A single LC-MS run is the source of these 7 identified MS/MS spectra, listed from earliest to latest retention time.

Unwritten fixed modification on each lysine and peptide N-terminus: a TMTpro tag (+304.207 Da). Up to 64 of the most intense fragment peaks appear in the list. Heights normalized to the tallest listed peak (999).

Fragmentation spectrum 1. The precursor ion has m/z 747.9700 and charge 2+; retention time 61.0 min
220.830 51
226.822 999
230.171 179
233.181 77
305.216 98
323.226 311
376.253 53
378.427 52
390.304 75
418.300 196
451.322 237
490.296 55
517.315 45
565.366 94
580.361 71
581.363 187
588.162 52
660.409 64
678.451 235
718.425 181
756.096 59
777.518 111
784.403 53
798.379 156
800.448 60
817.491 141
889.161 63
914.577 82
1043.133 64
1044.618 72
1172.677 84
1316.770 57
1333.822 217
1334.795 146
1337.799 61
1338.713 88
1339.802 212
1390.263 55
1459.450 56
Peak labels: 451.322 [y1]; 678.451 [y3]; 418.300 [b1]; 581.363 [b2]; 718.425 [b3]; 817.491 [b4]; 777.518 [y4]; 305.216 [cleaved tag]; 565.366 [y2]; 914.577 [y5]; 390.304 [a1]; 1044.618 [b6]
Ranking:
#1 LYHVLNK | 0.99
Error: +2.6 ppm; Precursor neutral mass: 1493.925 Da

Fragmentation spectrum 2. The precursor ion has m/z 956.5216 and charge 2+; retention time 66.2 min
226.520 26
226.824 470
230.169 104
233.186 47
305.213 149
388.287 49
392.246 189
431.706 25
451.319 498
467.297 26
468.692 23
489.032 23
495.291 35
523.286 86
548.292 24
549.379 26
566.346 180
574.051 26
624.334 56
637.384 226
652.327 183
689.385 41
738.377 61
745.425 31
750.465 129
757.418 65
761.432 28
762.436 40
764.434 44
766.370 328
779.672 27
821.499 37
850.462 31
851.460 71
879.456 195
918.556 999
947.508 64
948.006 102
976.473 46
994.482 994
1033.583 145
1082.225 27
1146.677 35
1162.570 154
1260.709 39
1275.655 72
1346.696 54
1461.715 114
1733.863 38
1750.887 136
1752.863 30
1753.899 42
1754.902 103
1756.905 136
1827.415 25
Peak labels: 918.556 [y6]; 994.482 [b6]; 451.319 [y1]; 766.370 [b4]; 637.384 [y3]; 879.456 [b5]; 392.246 [b1]; 652.327 [b3]; 566.346 [y2]; 1162.570 [b8]; 305.213 [cleaved tag]; 1033.583 [y7]; 750.465 [y4]; 1461.715 [b11]; 948.006 [precursor-NH3++]; 523.286 [b2]; 1275.655 [b9]; 851.460 [a5]; 947.508 [precursor-H2O++]; 738.377 [a4]; 624.334 [a3]; 1346.696 [b10]; 976.473 [b6-H2O]; 1260.709 [y9]; 821.499 [y5]; 1146.677 [y8]; 495.291 [a2]
Ranking:
#1 SMENIDPALADK | 0.99
Error: +0.9 ppm; Precursor neutral mass: 1911.029 Da

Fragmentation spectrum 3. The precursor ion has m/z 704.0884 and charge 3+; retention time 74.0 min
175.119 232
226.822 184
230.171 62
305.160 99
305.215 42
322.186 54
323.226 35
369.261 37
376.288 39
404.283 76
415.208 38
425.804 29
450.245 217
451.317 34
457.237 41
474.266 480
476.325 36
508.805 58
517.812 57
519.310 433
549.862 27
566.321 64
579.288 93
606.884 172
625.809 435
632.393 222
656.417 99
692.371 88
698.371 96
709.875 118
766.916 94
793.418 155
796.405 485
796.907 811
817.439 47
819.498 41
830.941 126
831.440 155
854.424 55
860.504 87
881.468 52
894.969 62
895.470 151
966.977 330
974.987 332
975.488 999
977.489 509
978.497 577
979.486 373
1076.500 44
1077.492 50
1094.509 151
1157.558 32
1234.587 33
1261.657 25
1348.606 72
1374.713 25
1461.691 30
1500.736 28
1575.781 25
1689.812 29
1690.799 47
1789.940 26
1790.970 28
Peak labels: 474.266 [y4]; 175.119 [y1]; 606.884 [b5++]; 656.417 [b6++]; 881.468 [y8-NH3]; 305.215 [cleaved tag]; 457.237 [y4-NH3]; 369.261 [b1++]; 476.325 [b3++]; 425.804 [b2++]; 549.862 [b4++]
Ranking:
#1 KITFNVIPDPTTR | 0.90
Error: -0.4 ppm; Precursor neutral mass: 2109.243 Da
Further peaks fit a co-eluting peptide: VDLLDRDGETLEQFR (3+, m/z 704.04): 322.186 [y2]; 450.245 [y3]; 519.310 [b2]; 579.288 [y4]; 632.393 [b3]; 692.371 [y5]; 793.418 [y6]; 860.504 [b5]; 979.486 [y8]; 1094.509 [y9]

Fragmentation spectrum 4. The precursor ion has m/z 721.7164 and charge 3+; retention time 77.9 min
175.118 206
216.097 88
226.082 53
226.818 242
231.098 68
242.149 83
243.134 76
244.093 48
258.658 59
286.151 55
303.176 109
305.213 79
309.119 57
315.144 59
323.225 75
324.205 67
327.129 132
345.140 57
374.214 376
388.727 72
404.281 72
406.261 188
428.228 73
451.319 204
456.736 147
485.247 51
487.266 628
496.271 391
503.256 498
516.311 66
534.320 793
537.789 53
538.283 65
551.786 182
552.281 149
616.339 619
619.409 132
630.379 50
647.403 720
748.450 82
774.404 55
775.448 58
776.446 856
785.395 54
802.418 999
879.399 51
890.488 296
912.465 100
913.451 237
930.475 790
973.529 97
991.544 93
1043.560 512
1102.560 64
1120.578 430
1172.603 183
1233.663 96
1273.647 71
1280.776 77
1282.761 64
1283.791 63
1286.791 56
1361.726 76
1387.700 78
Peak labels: 802.418 [y6]; 776.446 [b4]; 534.320 [b2]; 930.475 [y7]; 647.403 [b3]; 616.339 [y5]; 1043.560 [y8]; 503.256 [y4]; 1120.578 [b7]; 374.214 [y3]; 890.488 [b5]; 913.451 [y7-NH3]; 175.118 [y1]; 406.261 [b1]; 1172.603 [y9]; 456.736 [y7-H2O++]; 327.129 [int ENT-H2O]; 619.409 [a3]; 303.176 [y2]; 912.465 [y7-H2O]; 973.529 [b6-H2O]; 1233.663 [b8]; 991.544 [b6]; 216.097 [int NT]; 242.149 [int QL]; 748.450 [a4]; 305.213 [cleaved tag]; 1387.700 [y11]; 243.134 [int LE]; 1361.726 [b9]; 428.228 [int IQW]; 1273.647 [y10]; 231.098 [int TE]; 516.311 [b2-H2O]; 1102.560 [b7-H2O]; 315.144 [int QW]; 345.140 [int ENT]; 286.151 [y2-NH3]; 785.395 [y6-NH3]; 226.082 [int EN-H2O]; 485.247 [y4-H2O]; 630.379 [b3-NH3]; 244.093 [int EN]
Ranking:
#1 TQLENTEIQWLEAQR | 0.99
Error: -0.9 ppm; Precursor neutral mass: 2162.127 Da

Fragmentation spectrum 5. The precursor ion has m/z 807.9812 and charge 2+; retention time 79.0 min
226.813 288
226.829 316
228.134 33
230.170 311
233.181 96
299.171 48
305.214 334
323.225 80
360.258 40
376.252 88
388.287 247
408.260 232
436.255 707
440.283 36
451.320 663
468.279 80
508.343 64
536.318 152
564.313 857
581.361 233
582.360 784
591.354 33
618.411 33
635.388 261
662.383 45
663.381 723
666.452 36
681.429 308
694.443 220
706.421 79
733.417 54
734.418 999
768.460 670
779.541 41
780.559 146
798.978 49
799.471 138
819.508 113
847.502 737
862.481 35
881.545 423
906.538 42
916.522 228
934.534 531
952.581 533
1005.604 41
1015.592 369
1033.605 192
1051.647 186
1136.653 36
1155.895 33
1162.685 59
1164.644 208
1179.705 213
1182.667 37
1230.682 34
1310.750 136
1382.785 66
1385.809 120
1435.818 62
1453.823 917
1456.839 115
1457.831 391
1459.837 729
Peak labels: 734.418 [b4]; 564.313 [b2]; 582.360 [y2]; 847.502 [b5]; 663.381 [b3]; 436.255 [b1]; 768.460 [y4]; 451.320 [y1]; 952.581 [y6]; 934.534 [b6]; 881.545 [y5]; 1015.592 [b7-H2O]; 305.214 [cleaved tag]; 681.429 [y3]; 635.388 [a3]; 408.260 [a1]; 916.522 [b6-H2O]; 1179.705 [y8]; 1164.644 [b8]; 1033.605 [b7]; 1051.647 [y7]; 536.318 [a2]; 799.471 [precursor-NH3++]; 819.508 [a5]; 468.279 [y6-NH3++]; 706.421 [a4]; 1162.685 [y8-NH3]; 798.978 [precursor-H2O++]; 299.171 [int QVA]; 906.538 [a6]; 1005.604 [a7]; 1136.653 [a8]; 228.134 [int QV]
Ranking:
#1 MQVALSVMK | 0.99
Error: -1.0 ppm; Precursor neutral mass: 1613.948 Da

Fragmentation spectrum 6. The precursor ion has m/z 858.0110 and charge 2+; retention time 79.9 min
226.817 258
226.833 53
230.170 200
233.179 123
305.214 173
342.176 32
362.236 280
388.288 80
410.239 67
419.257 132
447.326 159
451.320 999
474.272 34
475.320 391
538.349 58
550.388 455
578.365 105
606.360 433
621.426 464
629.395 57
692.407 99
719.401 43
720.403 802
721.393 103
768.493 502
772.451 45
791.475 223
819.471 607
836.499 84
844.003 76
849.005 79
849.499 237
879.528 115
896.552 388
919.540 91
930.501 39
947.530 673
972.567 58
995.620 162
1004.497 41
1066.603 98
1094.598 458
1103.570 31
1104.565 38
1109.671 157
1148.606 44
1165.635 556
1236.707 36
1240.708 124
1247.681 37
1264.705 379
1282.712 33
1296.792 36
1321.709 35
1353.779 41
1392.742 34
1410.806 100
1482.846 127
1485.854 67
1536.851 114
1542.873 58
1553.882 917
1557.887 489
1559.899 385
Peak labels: 451.320 [y1]; 720.403 [b4]; 947.530 [b6]; 819.471 [b5]; 1165.635 [b8]; 768.493 [y4]; 621.426 [y3]; 1094.598 [b7]; 550.388 [y2]; 606.360 [b3]; 475.320 [b2]; 896.552 [y5]; 1264.705 [b9]; 362.236 [b1]; 849.499 [precursor-NH3++]; 791.475 [a5]; 305.214 [cleaved tag]; 995.620 [y6]; 447.326 [a2]; 1109.671 [y7]; 1240.708 [y8]; 879.528 [y5-NH3]; 578.365 [a3]; 692.407 [a4]; 1066.603 [a7]; 919.540 [a6]; 849.005 [precursor-H2O++]; 1148.606 [b8-NH3]; 1353.779 [y9]; 930.501 [b6-NH3]; 1247.681 [b9-NH3]; 1236.707 [a9]; 342.176 [int NVQ]
Ranking:
#1 GLMNVQFAVK | 0.99
Error: -1.3 ppm; Precursor neutral mass: 1714.007 Da

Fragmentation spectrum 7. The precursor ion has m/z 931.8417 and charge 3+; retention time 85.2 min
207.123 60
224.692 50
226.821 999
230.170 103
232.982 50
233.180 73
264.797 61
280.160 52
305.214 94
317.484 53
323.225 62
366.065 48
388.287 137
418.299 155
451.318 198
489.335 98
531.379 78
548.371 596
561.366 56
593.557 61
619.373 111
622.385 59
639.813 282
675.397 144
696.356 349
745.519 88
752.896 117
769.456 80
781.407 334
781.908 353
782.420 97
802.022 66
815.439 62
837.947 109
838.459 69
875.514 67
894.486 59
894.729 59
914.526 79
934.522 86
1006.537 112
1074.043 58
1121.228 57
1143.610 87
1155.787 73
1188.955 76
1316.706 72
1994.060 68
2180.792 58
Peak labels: 548.371 [y2]; 781.908 [b12++ M+1]; 696.356 [b10++]; 781.407 [b12++]; 639.813 [b9++]; 451.318 [y1]; 752.896 [b11++]; 1006.537 [y6]; 837.947 [b13++]; 305.214 [cleaved tag]; 894.486 [b14++]; 1074.043 [b17++]
Ranking:
#1 RSEESNGVDLLGIIDEDVPK | 0.90
Error: -0.7 ppm; Precursor neutral mass: 2792.503 Da

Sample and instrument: enzyme=trypsin. The experiment used Orbitrap Fusion Lumos as its mass spectrometer.